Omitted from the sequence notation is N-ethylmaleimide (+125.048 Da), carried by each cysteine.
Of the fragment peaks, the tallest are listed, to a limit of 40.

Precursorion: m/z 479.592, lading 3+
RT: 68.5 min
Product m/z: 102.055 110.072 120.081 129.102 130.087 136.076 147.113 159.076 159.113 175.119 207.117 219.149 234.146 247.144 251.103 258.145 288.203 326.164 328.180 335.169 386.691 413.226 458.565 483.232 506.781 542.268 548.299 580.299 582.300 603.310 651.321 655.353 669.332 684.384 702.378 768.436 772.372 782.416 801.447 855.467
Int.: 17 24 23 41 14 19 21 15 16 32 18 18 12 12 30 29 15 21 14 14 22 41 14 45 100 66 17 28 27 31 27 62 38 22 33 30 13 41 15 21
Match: RPDNVSLLEHTR
P(correct): 0.99
Chemical formula: C60H101N21O20 | Monoisotopic mass: 1435.7532 Da | Explained intensity: 49% | Bond coverage: 7 of 11 | Precursor neutral mass: 1435.754 Da | Order taken from the database: R1-N4, H10-T11
Annotated peaks: 102.055 E immonium, 110.072 H immonium, 175.119 y_1+, 207.117 y_3++, 326.164 b_6-H2O++, 328.180 y_5++, 335.169 b_6++, 413.226 y_3+, 483.232 b_4+, 542.268 y_4+, 582.300 b_5+, 651.321 b_6-H2O+, 655.353 y_5+, 669.332 b_6+, 768.436 y_6+, 782.416 b_7+, 855.467 y_7+

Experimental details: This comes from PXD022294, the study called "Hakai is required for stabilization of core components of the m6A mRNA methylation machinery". The sample material stems from Drosophila melanogaster. S2R+ cells depleted by dsRNA over 6 days, MG132 for 6 h before RIPA lysis; SILAC heavy/light lysates mixed 1:1, in-gel trypsin digestion, C18 StageTips; LC-MS/MS on Q Exactive Plus, MaxQuant quantification. Experimental condition: strain: S2R+; material: cells; genotype: control knockdown (lacZ dsRNA). Protease: trypsin. For these measurements the instrument was Q Exactive Plus and fragmentation was done by HCD.